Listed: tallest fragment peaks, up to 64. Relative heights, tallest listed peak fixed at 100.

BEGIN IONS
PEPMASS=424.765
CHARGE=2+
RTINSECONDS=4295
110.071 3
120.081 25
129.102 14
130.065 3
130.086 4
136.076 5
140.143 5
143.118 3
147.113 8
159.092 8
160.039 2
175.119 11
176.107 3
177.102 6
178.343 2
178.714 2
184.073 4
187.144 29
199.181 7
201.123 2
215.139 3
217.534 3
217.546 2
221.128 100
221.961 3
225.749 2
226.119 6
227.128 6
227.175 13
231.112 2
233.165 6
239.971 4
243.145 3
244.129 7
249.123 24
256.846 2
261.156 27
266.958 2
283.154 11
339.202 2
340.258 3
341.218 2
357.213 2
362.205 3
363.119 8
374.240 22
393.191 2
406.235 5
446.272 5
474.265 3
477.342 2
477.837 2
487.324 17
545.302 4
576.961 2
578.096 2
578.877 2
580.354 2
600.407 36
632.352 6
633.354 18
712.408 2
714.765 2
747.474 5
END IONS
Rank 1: TFLLLNK, probability 99%
Chemical formula: C41H69N9O10; Theoretical neutral mass: 847.5167 Da; Explained intensity: 61%; Source protein: Adenylate cyclase (A0A0F7SR48); Position in protein: 1453-1459; Protein's organism: Phaffia rhodozyma
Explained peaks:
- 120.081: F immonium
- 129.102: y(1)-18
- 130.086: y(1)-17
- 147.113: y(1)
- 199.181: internal LL-28
- 221.128: a(2)
- 227.175: internal LL
- 231.112: b(2)-18
- 243.145: y(2)-18
- 244.129: y(2)-17
- 249.123: b(2)
- 261.156: y(2)
- 340.258: internal LLL
- 341.218: internal LLN
- 357.213: y(3)-17
- 362.205: b(3)
- 374.240: y(3)
- 487.324: y(4)
- 600.407: y(5)
- 747.474: y(6)

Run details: Organism: Phaffia rhodozyma. Sample conditions: strain: CBS 6938; material: cells; time: 12 h culture; extract: K-ε-GG ubiquitin remnant peptide enrichment. Proteolysis was carried out with trypsin. Spectra were recorded on Q Exactive HF-X using HCD fragmentation.